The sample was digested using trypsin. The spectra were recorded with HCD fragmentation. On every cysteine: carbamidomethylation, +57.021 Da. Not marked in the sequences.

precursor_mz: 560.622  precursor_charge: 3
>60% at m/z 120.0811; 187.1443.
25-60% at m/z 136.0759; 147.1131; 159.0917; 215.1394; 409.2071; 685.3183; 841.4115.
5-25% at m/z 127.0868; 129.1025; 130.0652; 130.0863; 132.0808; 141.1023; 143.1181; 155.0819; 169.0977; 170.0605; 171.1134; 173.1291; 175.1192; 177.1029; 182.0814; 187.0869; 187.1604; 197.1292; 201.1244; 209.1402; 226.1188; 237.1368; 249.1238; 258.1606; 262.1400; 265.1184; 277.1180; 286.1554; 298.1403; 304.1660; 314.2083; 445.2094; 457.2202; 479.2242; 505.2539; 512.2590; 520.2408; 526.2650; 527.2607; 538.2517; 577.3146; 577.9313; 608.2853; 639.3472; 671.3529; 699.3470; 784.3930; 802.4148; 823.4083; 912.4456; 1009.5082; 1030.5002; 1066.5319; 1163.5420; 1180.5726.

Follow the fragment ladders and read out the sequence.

Converting the precursor at m/z 560.622 (3+) to neutral mass gives 1678.844 Da.

y ladder, read from the C-terminal end, beginning with water plus a proton (19.018):
y1 147.1131: +128.0953 = K
y2 262.1400: +115.0269 = D
y3 409.2071: +147.0671 = F
y4 538.2517: +129.0446 = E
y5 685.3183: +147.0666 = F
y6 784.3930: +99.0747 = V
y7 841.4115: +57.0185 = G
y8 912.4456: +71.0341 = A
y9 1009.5082: +97.0626 = P
y10 1066.5319: +57.0237 = G
y11 1180.5726: +114.0407 = N
Gap between the last y ion and the whole peptide (MH+): 499.28 = a gap (residues unknown)

b series | from N-terminus | start H+ (1.007):
b2 215.1394: +214.1321 = possibly L/I + T (order not shown)
b3 314.2083: +99.0689 = V
b(n) 671.3529: +357.1446 = a gap (residues unknown)

Joining the ladders at b 314.2083 and y 1180.5726: 186.08 = W

Reading, N- to C-terminus: [gap 214.1321]VWNGPAGVFEFDK (unresolved stretches are given as masses).

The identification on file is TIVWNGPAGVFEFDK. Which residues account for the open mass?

214.1321 Da is TI, whose residues add up to 214.132.
Its calculated mass is 1678.836 Da, and the precursor gives 1678.844.

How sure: 0.99
Fragment annotation: 187.1443 [a2]; 120.0811 [imm F]; 685.3183 [y5]; 215.1394 [b2]; 841.4115 [y7]; 159.0917 [imm W]; 409.2071 [y3]; 147.1131 [y1]; 538.2517 [y4]; 277.1180 [internal FE]; 262.1400 [y2]; 129.1025 [y1-H2O]; 912.4456 [y8]; 127.0868 [internal GP-CO]; 258.1606 [internal VW-CO]; 671.3529 [b6]; 130.0863 [y1-NH3]; 784.3930 [y6]; 226.1188 [internal GPA]; 249.1238 [internal FE-CO]; 141.1023 [internal PA-CO]; 169.0977 [internal PA]; 286.1554 [internal VW]; 520.2408 [y4-H2O]; 314.2083 [b3]; 1180.5726 [y11]; 1009.5082 [y9]; 304.1660 [internal GVF]; 197.1292 [b2-H2O]; 1066.5319 [y10]; 505.2539 [y9 2+]; 457.2202 [internal VWNG]; 155.0819 [internal GP]; 1163.5420 [y11-NH3]